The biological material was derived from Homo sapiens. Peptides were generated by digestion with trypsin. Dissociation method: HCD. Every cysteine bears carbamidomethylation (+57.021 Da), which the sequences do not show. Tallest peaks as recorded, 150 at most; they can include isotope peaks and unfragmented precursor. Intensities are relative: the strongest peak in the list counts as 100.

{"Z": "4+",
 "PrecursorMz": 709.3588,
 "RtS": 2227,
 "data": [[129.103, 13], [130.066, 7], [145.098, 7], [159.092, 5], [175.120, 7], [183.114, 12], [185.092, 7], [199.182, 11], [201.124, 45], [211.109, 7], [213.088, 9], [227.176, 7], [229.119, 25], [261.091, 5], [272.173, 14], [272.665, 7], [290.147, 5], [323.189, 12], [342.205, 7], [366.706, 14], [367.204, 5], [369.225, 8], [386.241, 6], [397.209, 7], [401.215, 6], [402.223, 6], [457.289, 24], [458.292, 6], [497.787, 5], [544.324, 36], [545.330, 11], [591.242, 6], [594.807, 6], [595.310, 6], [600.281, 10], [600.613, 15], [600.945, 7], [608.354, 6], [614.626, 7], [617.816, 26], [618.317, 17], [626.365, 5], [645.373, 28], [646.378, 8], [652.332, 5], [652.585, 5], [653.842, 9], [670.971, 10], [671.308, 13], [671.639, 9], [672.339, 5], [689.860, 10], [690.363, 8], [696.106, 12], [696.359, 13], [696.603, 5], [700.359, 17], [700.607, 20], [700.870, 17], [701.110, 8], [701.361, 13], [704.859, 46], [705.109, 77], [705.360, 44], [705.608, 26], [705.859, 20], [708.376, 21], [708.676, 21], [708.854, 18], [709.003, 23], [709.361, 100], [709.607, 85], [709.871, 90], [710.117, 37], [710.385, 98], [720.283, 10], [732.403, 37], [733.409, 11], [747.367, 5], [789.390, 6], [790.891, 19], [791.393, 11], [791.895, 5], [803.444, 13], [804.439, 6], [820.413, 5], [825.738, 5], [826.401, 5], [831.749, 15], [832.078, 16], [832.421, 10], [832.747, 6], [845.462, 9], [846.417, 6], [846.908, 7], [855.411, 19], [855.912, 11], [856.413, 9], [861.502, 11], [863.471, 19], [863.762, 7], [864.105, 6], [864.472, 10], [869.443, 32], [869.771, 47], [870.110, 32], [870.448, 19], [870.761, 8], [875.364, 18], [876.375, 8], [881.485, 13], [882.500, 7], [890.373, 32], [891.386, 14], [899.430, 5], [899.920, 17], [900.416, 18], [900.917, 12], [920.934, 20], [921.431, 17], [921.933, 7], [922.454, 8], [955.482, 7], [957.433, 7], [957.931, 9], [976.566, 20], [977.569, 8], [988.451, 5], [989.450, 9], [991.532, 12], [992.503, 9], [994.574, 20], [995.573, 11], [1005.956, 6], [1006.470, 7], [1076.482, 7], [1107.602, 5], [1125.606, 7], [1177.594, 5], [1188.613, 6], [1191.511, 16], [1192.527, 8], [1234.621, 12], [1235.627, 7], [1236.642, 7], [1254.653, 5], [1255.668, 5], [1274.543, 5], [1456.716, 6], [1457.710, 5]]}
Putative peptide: EVLQRPASIMESDKGW[+15.9949]TSASTSGKPR, 95%
Precursor mass error: +1.1 ppm | Share of listed intensity explained: 54% | Bond coverage: 17 of 25 | From protein: Parathyroid hormone/parathyroid hormone-related peptide receptor (PTH1R, Q03431) | Protein's organism: Homo sapiens | Measured neutral mass: 2833.406 Da | Order taken from the database: E1-V2, Q4-R5, P6-S8, K14-W16, T17-S18, G23-K24
Assignments: Imm-W = 159.09, y1 = 175.12, a2 = 201.12, b2-H2O = 211.11, b2 = 229.12, internal-ME = 261.09, y2 = 272.17, y5++ = 272.67, y6++ = 323.19, b3 = 342.21, y7++ = 366.71, y7++ isotope = 367.20, y8++ = 402.22, y4 = 457.29, y4 isotope = 458.29, b9++ = 497.79, y5 = 544.32, y5 isotope = 545.33, b5-H2O = 608.35, b5 = 626.37, y6 = 645.37, y6 isotope = 646.38, y24++++ = 652.33, y24++++ isotope = 652.59, y13++ = 689.86, y13++ isotope = 690.36, precursor-H2O++++ = 704.86, precursor-NH3++++ = 705.11, precursor-NH3++++ isotope = 705.36, precursor-NH3++++ 2nd isotope = 705.61, precursor-NH3++++ 3rd isotope = 705.86, precursor++++ = 709.36, precursor++++ isotope = 709.61, y7 = 732.40, y7 isotope = 733.41, y14++ = 747.37, y15++ = 790.89, y15++ isotope = 791.39, y15++ 2nd isotope = 791.90, y8 = 803.44, y23+++ = 831.75, y23+++ isotope = 832.08, y16++ = 855.41, y16++ isotope = 855.91, y16++ 2nd isotope = 856.41, b8-H2O = 863.47, b8-H2O isotope = 864.47, y24+++ = 869.44, y24+++ isotope = 869.77, y24+++ 2nd isotope = 870.11, y24+++ 3rd isotope = 870.45, b8 = 881.49, y17++ = 920.93, y17++ isotope = 921.43, y17++ 2nd isotope = 921.93, b16++ = 922.45, b9-H2O = 976.57, b9-H2O isotope = 977.57, y10 = 991.53, b9 = 994.57, b9 isotope = 995.57, b10-H2O = 1107.60, b10 = 1125.61, b11-H2O = 1236.64, b11 = 1254.65, b13 = 1456.72, b13 isotope = 1457.71